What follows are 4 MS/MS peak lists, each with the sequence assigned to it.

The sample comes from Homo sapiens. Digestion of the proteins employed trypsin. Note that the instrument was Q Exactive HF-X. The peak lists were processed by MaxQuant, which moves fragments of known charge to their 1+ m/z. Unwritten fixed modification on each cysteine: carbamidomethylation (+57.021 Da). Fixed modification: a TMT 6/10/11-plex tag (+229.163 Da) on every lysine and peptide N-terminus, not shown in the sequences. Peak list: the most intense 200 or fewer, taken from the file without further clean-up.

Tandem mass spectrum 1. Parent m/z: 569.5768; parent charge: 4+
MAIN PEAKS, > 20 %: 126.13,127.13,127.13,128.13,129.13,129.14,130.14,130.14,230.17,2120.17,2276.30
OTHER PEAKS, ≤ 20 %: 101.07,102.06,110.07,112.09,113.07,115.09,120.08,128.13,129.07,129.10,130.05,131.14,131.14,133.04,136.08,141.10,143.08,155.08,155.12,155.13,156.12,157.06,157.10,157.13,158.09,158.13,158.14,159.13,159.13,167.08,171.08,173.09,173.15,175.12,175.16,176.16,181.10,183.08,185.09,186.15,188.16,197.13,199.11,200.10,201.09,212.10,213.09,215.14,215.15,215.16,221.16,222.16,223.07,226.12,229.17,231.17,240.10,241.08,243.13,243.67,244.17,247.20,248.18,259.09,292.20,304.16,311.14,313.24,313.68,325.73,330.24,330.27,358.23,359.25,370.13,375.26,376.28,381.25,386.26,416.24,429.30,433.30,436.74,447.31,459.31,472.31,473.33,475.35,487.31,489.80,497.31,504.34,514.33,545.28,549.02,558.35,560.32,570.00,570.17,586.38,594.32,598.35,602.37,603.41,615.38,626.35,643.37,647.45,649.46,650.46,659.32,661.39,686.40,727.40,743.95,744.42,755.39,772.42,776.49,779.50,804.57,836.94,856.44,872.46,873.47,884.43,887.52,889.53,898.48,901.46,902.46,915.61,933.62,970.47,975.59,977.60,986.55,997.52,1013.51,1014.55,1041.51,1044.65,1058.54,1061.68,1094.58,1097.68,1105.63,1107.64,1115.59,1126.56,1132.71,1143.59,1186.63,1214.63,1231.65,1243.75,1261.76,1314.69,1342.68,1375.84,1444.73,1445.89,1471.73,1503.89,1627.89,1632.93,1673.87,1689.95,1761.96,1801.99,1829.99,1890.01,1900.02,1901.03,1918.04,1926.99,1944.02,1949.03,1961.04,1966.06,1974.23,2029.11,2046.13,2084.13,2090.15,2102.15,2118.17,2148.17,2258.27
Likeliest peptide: QREEEIEAQEKAK (99%)
Modified residues: only the fixed ones
Monoisotopic mass: 2274.2788 Da
Share of listed intensity explained: 57%
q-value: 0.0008
Residues whose order the peaks leave open: none
Fragment matches: imm. Q = 101.07, imm. E = 102.06, imm. R-17 = 112.09, reporter = 126.13, reporter = 127.13, reporter = 127.13, reporter = 128.13, reporter = 128.13, reporter = 129.13, reporter = 129.14, reporter = 130.14, reporter = 130.14, reporter = 131.14, reporter = 131.14, tag ion = 230.17, tag ion 13C = 231.17, b(3)-17^2+ = 313.68, a(1) = 330.24, b(1) = 358.23, y(1)-17 = 359.25, y(1) = 376.28, y(2)-18 = 429.30, y(2) = 447.31, b(2)-17 = 497.31, b(2) = 514.33, y(6)-17^2+ = 558.35, a(3) = 615.38, b(3)-17 = 626.35, b(3) = 643.37, a(4) = 744.42, b(4)-17 = 755.39, b(4) = 772.42, y(3) = 804.57, a(5) = 873.47, b(5)-17 = 884.43, b(5) = 901.46, b(5) 13C = 902.46, y(4)-18 = 915.61, y(4) = 933.62, a(6) = 986.55, b(6)-17 = 997.52, b(6) = 1014.55, y(5)-17 = 1044.65, y(5) = 1061.68, a(7) = 1115.59, b(7)-17 = 1126.56, y(6) = 1132.71, b(7) = 1143.59, a(8) = 1186.63, b(8) = 1214.63, y(7)-18 = 1243.75, y(7) = 1261.76, a(9) = 1314.69, b(9) = 1342.68, b(10) = 1471.73, y(9) = 1503.89, y(10) = 1632.93, y(11) = 1761.96, b(12) = 1900.02, b(12) 13C = 1901.03

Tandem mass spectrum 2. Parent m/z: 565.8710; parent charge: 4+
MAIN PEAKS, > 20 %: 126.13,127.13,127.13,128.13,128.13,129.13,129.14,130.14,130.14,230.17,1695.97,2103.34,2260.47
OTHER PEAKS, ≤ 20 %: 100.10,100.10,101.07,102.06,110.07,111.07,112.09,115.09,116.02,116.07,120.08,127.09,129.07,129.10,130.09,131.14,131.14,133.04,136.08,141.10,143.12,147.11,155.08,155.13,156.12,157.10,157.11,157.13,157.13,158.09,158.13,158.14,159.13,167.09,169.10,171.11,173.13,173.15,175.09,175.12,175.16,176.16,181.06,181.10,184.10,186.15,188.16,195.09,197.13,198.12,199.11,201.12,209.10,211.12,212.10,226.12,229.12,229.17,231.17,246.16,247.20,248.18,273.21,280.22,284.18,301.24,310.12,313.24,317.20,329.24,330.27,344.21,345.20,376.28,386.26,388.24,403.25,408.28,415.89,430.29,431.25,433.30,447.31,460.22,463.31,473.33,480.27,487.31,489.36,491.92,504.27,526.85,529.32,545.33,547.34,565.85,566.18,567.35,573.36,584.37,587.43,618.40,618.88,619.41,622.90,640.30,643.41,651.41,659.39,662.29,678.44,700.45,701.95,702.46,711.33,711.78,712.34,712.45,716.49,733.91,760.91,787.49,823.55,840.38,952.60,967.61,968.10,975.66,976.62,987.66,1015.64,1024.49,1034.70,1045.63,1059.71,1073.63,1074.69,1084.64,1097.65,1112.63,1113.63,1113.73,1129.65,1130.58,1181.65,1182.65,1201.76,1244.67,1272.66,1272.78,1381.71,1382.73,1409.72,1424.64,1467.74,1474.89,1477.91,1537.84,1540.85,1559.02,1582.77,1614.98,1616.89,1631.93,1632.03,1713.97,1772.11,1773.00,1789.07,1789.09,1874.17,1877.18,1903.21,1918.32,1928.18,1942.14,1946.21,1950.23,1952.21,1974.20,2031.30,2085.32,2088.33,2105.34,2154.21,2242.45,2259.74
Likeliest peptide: KDKPEKELK (90%)
Modified residues: only the fixed ones
Monoisotopic mass: 2259.4540 Da
Share of listed intensity explained: 58%
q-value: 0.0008
Residues whose order the peaks leave open: none
Fragment matches: imm. E = 102.06, reporter = 126.13, reporter = 127.13, reporter = 127.13, reporter = 128.13, reporter = 128.13, reporter = 129.13, reporter = 129.14, reporter = 130.14, reporter = 130.14, reporter = 131.14, reporter = 131.14, tag ion = 230.17, tag ion 13C = 231.17, y(1) = 376.28, b(4)^3+ = 386.26, y(2) = 489.36, b(1) = 587.43, y(3) = 618.40, b(5)^2+ = 643.41, b(2) = 702.46, y(4) = 975.66, b(3) = 1059.71, y(6) = 1201.76, y(7) = 1559.02, b(7) = 1772.11, prec = 2260.47

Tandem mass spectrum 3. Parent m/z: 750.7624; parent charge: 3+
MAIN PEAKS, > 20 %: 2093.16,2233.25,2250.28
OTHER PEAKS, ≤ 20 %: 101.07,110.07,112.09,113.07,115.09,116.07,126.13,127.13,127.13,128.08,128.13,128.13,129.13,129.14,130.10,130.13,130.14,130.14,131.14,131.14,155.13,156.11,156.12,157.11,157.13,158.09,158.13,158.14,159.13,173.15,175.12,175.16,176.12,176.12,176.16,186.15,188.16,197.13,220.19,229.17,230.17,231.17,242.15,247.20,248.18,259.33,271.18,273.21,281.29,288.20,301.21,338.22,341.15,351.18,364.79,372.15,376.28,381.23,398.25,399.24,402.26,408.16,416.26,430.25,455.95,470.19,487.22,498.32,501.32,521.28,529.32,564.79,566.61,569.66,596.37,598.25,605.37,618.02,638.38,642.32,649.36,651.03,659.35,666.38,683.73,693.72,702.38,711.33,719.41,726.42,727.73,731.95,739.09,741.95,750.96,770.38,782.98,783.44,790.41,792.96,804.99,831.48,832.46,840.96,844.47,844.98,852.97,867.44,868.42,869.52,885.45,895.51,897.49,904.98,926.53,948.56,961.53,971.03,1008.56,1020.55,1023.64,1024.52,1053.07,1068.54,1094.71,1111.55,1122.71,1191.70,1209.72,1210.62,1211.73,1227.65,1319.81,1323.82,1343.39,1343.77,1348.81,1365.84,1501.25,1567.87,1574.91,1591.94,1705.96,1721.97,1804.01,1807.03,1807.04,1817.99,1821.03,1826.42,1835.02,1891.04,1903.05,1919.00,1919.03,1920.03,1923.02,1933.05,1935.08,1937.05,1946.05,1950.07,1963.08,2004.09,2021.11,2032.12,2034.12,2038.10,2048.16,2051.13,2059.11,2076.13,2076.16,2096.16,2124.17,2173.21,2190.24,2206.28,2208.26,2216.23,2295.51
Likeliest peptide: AEVHKVSRPENEQLR (99%)
Modified residues: only the fixed ones
Monoisotopic mass: 2249.2646 Da
Share of listed intensity explained: 63%
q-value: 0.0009
Residues whose order the peaks leave open: none
Fragment matches: imm. Q = 101.07, imm. H = 110.07, imm. R-17 = 112.09, reporter = 126.13, reporter = 127.13, reporter = 127.13, reporter = 128.13, reporter = 128.13, reporter = 129.13, reporter = 129.14, reporter = 130.13, reporter = 130.14, reporter = 130.14, reporter = 131.14, reporter = 131.14, y(1)-18 = 157.11, y(1)-17 = 158.09, y(1) = 175.12, y(1) 13C = 176.12, tag ion = 230.17, tag ion 13C = 231.17, y(2)-17 = 271.18, a(1) = 273.21, y(2) = 288.20, b(1) = 301.21, internal PEN = 341.15, internal NEQ = 372.15, y(3)-18 = 398.25, y(3)-17 = 399.24, a(2) = 402.26, y(3) = 416.26, b(2) = 430.25, internal PENE = 470.19, a(3) = 501.32, y(8)^2+ = 521.28, b(3) = 529.32, y(9)^2+ = 564.79, b(7)-18^2+ = 596.37, internal PENEQ = 598.25, b(7)^2+ = 605.37, a(4) = 638.38, y(5)-17 = 642.32, y(5) = 659.35, b(4) = 666.38, internal PENEQL = 711.33, b(9)^2+ = 731.95, y(6)-18 = 770.38, y(11)^2+ = 792.96, b(11)-17^2+ = 844.98, y(12)-17^2+ = 852.97, y(7)-18 = 867.44, y(7)-17 = 868.42, y(7) = 885.45, b(5) = 1023.64, y(8)-17 = 1024.52, a(6) = 1094.71, y(9)-17 = 1111.55, b(6) = 1122.71, y(10)-17 = 1210.62, y(10) = 1227.65, b(8)-17 = 1348.81, b(8) = 1365.84, y(11)-17 = 1567.87, b(10)-17 = 1574.91, b(10) = 1591.94, b(11) = 1705.96, y(12) = 1721.97, y(13)-17 = 1804.01, a(12) = 1807.03, b(12)-17 = 1817.99, y(13) = 1821.03, b(12) = 1835.02, y(14)-17 = 1933.05, a(13) = 1935.08, b(13)-17 = 1946.05, y(14) = 1950.07, b(13) = 1963.08, a(14) = 2048.16, b(14) = 2076.16, prec = 2250.28

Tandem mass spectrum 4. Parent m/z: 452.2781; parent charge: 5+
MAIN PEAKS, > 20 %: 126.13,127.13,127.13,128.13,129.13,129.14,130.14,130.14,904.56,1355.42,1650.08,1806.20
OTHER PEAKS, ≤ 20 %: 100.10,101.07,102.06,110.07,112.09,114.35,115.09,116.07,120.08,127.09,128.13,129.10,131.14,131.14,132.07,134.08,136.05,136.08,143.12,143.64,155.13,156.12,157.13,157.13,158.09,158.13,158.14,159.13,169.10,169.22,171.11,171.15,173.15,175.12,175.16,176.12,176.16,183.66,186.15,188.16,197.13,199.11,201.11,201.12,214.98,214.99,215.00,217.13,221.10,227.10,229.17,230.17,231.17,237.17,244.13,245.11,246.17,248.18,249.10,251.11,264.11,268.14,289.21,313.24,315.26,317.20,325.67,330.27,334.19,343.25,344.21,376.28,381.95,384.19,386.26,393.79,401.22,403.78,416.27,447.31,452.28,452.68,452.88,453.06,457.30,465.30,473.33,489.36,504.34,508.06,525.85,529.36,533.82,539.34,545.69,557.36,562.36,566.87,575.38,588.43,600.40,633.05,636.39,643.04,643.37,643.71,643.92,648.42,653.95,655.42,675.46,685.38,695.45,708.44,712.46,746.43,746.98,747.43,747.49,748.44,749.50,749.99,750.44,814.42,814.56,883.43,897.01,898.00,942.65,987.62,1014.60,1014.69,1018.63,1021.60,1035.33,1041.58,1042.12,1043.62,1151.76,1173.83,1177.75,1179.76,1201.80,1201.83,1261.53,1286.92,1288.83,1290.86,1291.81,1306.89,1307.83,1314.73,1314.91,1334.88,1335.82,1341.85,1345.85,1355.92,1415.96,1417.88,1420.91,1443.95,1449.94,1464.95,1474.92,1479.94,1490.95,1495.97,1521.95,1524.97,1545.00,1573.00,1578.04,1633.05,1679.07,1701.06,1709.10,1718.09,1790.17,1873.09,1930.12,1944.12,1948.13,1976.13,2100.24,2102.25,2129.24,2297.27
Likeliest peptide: SIKGKLEEQRPER (90%)
Modified residues: only the fixed ones
Monoisotopic mass: 2256.3522 Da
Share of listed intensity explained: 38%
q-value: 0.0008
Residues whose order the peaks leave open: I2-K5, P11-E12
Fragment matches: imm. Q = 101.07, imm. E = 102.06, imm. R-17 = 112.09, reporter = 126.13, reporter = 127.13, reporter = 127.13, reporter = 128.13, reporter = 128.13, reporter = 129.13, reporter = 129.14, reporter = 130.14, reporter = 130.14, reporter = 131.14, reporter = 131.14, y(1)-17 = 158.09, y(1) = 175.12, y(1) 13C = 176.12, y(3)^2+ = 201.11, tag ion = 230.17, tag ion 13C = 231.17, a(1) = 289.21, b(1) = 317.20, y(5)-18^2+ = 334.19, y(3)-17 = 384.19, y(3) = 401.22, prec^5+ = 452.28, y(5) = 685.38, y(6) = 814.42, b(12)^2+ = 1042.12, a(5) = 1173.83, b(5) = 1201.83, a(6) = 1286.92, b(6) = 1314.91, a(7) = 1415.96, b(7) = 1443.95, a(8) = 1545.00, b(8) = 1573.00, b(9) = 1701.06